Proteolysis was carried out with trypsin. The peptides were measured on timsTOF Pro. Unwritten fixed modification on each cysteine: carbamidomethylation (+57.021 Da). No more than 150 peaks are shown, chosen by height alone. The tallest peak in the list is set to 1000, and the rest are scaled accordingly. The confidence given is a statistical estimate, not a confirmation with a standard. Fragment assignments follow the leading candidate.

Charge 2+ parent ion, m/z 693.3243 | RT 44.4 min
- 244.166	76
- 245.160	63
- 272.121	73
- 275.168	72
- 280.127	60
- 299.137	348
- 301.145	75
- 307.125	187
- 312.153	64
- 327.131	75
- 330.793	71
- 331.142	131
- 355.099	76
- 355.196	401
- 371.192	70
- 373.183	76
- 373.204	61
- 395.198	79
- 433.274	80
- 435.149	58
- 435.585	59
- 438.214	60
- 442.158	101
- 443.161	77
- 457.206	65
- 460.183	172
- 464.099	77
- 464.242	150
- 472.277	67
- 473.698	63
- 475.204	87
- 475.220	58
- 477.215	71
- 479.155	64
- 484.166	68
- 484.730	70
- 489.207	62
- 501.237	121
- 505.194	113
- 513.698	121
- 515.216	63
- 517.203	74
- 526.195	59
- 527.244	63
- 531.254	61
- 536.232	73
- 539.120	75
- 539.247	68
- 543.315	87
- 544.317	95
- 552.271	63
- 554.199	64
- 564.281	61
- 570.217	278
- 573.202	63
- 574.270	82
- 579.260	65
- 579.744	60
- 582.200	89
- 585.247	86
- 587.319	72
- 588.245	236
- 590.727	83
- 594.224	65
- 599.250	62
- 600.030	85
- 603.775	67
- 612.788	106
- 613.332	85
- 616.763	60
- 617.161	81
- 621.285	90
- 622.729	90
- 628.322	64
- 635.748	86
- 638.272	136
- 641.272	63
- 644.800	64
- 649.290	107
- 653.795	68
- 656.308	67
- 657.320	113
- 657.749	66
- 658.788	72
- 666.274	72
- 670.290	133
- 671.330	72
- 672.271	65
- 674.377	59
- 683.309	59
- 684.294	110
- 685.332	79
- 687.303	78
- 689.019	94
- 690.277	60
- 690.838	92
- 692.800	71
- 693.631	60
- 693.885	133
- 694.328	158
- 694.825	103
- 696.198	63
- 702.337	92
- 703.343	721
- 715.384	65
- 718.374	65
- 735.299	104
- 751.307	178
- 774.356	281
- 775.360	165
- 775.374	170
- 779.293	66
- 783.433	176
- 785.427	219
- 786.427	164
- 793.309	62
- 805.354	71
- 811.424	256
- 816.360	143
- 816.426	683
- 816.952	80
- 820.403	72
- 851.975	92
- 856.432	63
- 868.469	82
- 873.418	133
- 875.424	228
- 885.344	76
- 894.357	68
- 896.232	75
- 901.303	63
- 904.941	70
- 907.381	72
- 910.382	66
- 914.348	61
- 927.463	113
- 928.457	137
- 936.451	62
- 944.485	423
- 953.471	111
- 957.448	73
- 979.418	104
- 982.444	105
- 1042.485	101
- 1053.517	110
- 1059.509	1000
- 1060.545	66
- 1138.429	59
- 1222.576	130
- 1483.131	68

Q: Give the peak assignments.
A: 244.166 (y2 +PK) | 373.204 (y3 +E) | 472.277 (y4 +V) | 543.315 (y5 +A) | 703.343 (y6 +C) | 816.426 (y7 +L) | 944.485 (y8 +Q) | 1059.509 (y9 +D) | 1222.576 (y10 +Y) | 327.131 (b2 +YY) | 442.158 (b3 +D) | 570.217 (b4 +Q) | 683.309 (b5 +L) | 355.196 (y3-H2O) | 685.332 (y6-H2O) | 927.463 (y8-NH3) | 1042.485 (y9-NH3) | 666.274 (b5-NH3) | 299.137 (a2) | 331.142 (int. CAV) | 460.183 (int. CAVE) | 517.203 (int. DQLC)

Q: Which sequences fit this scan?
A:
  YYDQLCAVEPK, very strong, 99%

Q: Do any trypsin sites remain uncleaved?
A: No missed cleavages.